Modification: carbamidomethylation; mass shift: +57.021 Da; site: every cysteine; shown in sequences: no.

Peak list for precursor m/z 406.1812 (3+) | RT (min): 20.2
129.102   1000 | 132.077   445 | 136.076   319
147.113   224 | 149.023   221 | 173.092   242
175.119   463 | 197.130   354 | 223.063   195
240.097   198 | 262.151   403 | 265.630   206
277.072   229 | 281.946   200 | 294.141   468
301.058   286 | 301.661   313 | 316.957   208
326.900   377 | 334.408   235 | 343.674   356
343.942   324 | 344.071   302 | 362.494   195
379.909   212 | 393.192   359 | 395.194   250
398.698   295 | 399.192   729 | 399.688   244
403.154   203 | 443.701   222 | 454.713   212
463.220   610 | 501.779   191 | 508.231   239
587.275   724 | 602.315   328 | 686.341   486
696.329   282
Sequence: NCQQVGHMSR (almost certain, 99%)
Modified residues: only the fixed ones; Mass error: -1.6 ppm; Measured neutral mass: 1215.522 Da; Order taken from the database: N1-Q4
Ion assignments: 175.119: y1 | 262.151: y2 | 393.192: y3 | 265.630: y4^2+ | 587.275: y5 | 294.141: y5^2+ | 686.341: y6 | 343.674: y6^2+ | 398.698: y7-18^2+ | 399.192: y7-17^2+ | 463.220: y8-17^2+

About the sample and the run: Recorded for this sample: organism: Nicotiana benthamiana. Digestion was done with trypsin. Spectra were recorded on Orbitrap Exploris 480 using HCD fragmentation.